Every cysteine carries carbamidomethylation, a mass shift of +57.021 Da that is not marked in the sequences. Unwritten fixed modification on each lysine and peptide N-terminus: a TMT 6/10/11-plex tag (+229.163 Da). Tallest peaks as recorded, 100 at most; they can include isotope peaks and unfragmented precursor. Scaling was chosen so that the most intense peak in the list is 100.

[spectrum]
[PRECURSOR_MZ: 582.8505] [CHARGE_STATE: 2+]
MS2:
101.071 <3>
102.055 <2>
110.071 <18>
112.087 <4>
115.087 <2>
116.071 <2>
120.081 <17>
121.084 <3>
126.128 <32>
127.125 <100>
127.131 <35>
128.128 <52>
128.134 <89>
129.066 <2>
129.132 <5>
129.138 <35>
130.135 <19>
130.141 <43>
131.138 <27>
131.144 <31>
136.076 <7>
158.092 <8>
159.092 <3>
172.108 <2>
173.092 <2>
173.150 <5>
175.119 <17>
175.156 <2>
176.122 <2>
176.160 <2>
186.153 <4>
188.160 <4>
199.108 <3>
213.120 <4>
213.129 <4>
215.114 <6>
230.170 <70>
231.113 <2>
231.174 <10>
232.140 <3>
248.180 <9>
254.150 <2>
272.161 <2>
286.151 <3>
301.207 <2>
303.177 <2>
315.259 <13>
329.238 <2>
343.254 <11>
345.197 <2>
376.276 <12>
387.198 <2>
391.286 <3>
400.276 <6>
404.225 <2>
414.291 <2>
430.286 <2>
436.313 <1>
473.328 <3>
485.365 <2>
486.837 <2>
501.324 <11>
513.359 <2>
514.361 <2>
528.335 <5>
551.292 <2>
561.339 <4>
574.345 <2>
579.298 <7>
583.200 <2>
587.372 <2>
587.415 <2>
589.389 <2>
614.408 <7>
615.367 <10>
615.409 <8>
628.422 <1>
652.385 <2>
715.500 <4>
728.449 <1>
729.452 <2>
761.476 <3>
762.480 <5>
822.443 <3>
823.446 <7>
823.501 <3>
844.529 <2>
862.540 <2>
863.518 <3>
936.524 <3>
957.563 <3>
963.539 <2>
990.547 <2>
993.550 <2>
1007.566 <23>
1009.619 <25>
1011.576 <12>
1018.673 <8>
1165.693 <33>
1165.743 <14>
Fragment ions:
175.119,y1
232.140,y2
303.177,y3
404.225,y4
551.292,y5
822.443,y8
343.254,b1
400.276,b2
501.324,b3
614.408,b4
761.476,b5
158.092,y1-NH3
215.114,y2-NH3
286.151,y3-NH3
387.198,y4-NH3
315.259,a1
473.328,a3
254.150,int. GTL-H2O
272.161,int. GTL
112.087,Imm-R-NH3
120.081,Imm-F
230.170,intact tag
126.128,reporter ion
127.125,reporter ion
127.131,reporter ion
128.128,reporter ion
128.134,reporter ion
129.132,reporter ion
129.138,reporter ion
130.135,reporter ion
130.141,reporter ion
131.138,reporter ion
131.144,reporter ion
121.084,Imm-F iso1
176.122,y1 iso1
231.174,intact tag iso1
Hits:
1. LGTLFTAGR 99%
Mods: only the fixed ones; Monoisotopic mass: 1163.6865 Da; Precursor error: -0.1 ppm; Matched intensity: 68%; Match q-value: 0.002; Measured neutral mass: 1163.686 Da

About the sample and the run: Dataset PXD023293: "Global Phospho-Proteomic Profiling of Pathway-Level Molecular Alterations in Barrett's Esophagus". Sample origin: Homo sapiens. Conditions of this sample: material: esophageal biopsy; multiplexed: Barrett's esophagus, paired adjacent normal and non-Barrett's control biopsies. The protein sample was treated with trypsin for digestion. Analysis was carried out on Q Exactive HF-X. The software merged each recognised isotope cluster into one peak at charge 1.